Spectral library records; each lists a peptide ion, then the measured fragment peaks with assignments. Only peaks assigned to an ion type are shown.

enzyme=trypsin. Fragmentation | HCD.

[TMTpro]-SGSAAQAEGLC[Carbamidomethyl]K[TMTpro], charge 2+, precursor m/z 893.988
305.214	887	cleaved tag
364.250	90	a1
392.247	501	b1
449.268	160	b2
451.320	996	y1
508.308	76	a3
536.300	400	b3
579.346	101	a4
607.336	518	b4
611.351	698	y2
678.374	664	b5
724.433	250	y3
778.442	153	a6
781.455	999	y4
806.434	777	b6
859.455	102	b7-H2O
877.468	629	b7
884.976	122	prec-H2O²⁺
910.500	458	y5
981.535	670	y6
1006.511	632	b8
1063.533	523	b9
1092.568	123	y7-NH3
1109.590	159	y7
1176.624	363	b10
1180.630	195	y8
1308.644	82	a11
1336.644	226	b11
1395.713	204	y11
Conf.: 99%

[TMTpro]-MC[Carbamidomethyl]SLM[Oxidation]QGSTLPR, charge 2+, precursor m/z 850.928
112.087	17	imm(R-NH3)
158.092	15	y1-NH3
175.119	37	y1
255.145	118	y2-NH3
272.172	95	y2
305.215	53	cleaved tag
368.230	14	y3-NH3
385.256	50	y3
408.260	49	a1
436.255	137	b1
469.278	12	y4-NH3
486.304	27	y4
568.291	16	a2
573.335	16	y5
596.286	45	b2
630.357	40	y6
655.323	31	a3
665.307	11	b3-H2O
683.318	67	b3
741.389	17	y7-NH3
758.417	45	y7
768.407	52	a4
778.394	11	b4-H2O
796.402	99	b4
818.927	999	prec-CH4SO²⁺
841.454	51	y8-CH4SO
841.918	11	prec-H2O²⁺
879.440	36	b5-CH4SO
943.437	22	b5
954.538	30	y9-CH4SO
1007.498	22	b6-CH4SO
1041.569	53	y10-CH4SO
1064.521	13	b7-CH4SO
1151.556	12	b8-CH4SO
1201.600	102	y11-CH4SO
1252.599	18	b9-CH4SO
1265.597	14	y11
1365.684	10	b10-CH4SO
1508.720	25	b11-H2O
Conf.: 99%

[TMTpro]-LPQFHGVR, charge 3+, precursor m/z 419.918
101.072	13	imm(Q)
110.072	393	imm(H)
112.087	24	imm(R-NH3)
120.081	298	imm(F)
157.097	22	internal GV
158.093	58	y1-NH3
175.119	210	y1
195.088	61	internal HG
198.124	22	internal PQ-CO
226.119	99	internal PQ
234.638	148	y4²⁺
257.140	31	internal FH-CO
257.161	11	y2-NH3
274.187	23	y2
285.135	72	internal FH
294.156	31	internal HGV
305.215	179	cleaved tag
308.172	12	y5²⁺
314.182	35	y3-NH3
331.209	293	y3
342.156	26	internal FHG
363.687	18	y6-NH3²⁺
373.187	15	internal PQF
390.304	200	a1
418.299	999	b1
441.225	14	internal FHGV
451.241	57	y4-NH3
468.268	283	y4
515.352	21	b2
567.268	12	internal PQFHG
598.310	22	y5-NH3
615.337	229	y5
615.411	38	a3
643.410	130	b3
666.336	16	internal PQFHGV
726.369	74	y6-NH3
743.395	76	y6
762.483	19	a4
790.478	21	b4
823.422	26	y7-NH3
840.448	210	y7
Conf.: 99%

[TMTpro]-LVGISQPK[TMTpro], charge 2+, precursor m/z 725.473
216.096	18	internal SQ
226.117	16	internal QP
305.215	235	cleaved tag
390.304	179	a1
418.299	480	b1
451.320	162	y1
489.373	30	a2
517.368	245	b2
548.374	999	y2
574.389	252	b3
658.424	45	y3-H2O
659.407	77	y3-NH3
659.479	86	a4
676.432	40	y3
687.473	215	b4
746.440	18	y4-NH3
746.513	17	a5
756.495	45	b5-H2O
763.464	191	y4
774.506	142	b5
874.569	57	a6
876.553	25	y5
884.553	120	b6-H2O
902.564	185	b6
933.570	136	y6
1032.639	96	y7
Conf.: 90%